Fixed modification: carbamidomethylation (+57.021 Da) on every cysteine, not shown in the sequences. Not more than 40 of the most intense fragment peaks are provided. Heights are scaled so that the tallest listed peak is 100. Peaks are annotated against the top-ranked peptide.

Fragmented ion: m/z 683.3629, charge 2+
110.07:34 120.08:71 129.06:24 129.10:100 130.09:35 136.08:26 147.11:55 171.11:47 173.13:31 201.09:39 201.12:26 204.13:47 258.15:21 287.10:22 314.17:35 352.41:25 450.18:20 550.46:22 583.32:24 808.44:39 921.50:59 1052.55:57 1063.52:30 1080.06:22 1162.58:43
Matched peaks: 147.11 = y1, 204.13 = y2, 808.44 = y7, 921.50 = y8, 1052.55 = y9, 583.32 = y10^2, 201.09 = b2, 314.17 = b3, 1063.52 = b9, 1162.58 = b10, 129.10 = y1-H2O, 130.09 = y1-NH3, 120.08 = F immonium
Proposed peptide: EALMLDRSFVGK
Reliability: 0.99
Other candidates: n/a
PTMs: none | Precursor error: -0.7 ppm | Matched intensity: 67% | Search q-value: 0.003 | Source protein: Phosphoglucomutase-1 (Pgm1, Q9D0F9) | Specificity: one end was not made by the enzyme | Residues the ladder does not order: E1-A2, D6-F9

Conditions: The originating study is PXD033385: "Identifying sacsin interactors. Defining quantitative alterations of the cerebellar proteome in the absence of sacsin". The study's record names Homo sapiens and Mus musculus. Conditions of this sample: strain: C57BL/6; material: cerebellum; genotype: wild type; extract: whole tissue lysate (8 M urea); method: Orbitrap Exploris 480. Protease for the digest: trypsin. Fragmentation mode: HCD.